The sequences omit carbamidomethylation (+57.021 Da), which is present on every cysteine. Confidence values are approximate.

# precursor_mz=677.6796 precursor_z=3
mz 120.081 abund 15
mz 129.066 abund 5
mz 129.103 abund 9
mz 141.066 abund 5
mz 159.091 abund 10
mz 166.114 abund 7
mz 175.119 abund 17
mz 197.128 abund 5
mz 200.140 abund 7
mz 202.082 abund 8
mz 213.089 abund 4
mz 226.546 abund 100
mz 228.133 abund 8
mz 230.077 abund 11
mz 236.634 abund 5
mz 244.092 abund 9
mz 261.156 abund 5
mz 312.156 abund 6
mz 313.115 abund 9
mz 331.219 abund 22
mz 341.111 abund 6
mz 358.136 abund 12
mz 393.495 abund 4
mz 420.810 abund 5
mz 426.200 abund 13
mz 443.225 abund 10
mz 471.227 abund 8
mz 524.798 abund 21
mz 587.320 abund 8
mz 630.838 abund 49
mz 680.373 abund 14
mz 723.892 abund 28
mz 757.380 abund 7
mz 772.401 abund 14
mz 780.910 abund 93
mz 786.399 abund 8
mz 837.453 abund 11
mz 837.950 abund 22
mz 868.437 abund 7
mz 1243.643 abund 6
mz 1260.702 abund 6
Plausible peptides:
  AGDNINSVPDVAVVSFDRR (secure)
Modified residues: none
Error: -0.6 ppm
Explained intensity: 65%
Cleavages seen: 10 of 18
From protein: Peptidase M20 dimerisation domain-containing protein (FOMPIDRAFT_1029237, S8EDK5)
Location: 293-311
Residues the ladder does not order: A1-G2, P9-D10, V11-D17
Fragment matches: 780.91 -> y14++; 630.84 -> y11++; 723.89 -> y13++; 837.95 -> y15++ 13C; 331.22 -> y2+; 524.80 -> y9++; 175.12 -> y1+; 120.08 -> imm F; 772.40 -> y14-NH3++; 680.37 -> y12++; 358.14 -> b4+; 230.08 -> DN internal; 837.45 -> y15++; 244.09 -> b3+; 228.13 -> NI internal; 202.08 -> NS internal; 166.11 -> y2++; 200.14 -> NI-CO internal; 312.16 -> VPD internal; 1243.64 -> y11-NH3+; 341.11 -> b4-NH3+; 129.07 -> b2+; 197.13 -> VP internal; 213.09 -> PD internal

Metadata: The sample comes from Fomitopsis pinicola. Enzymatic digestion was performed using trypsin. The instrument used was Orbitrap Exploris 480.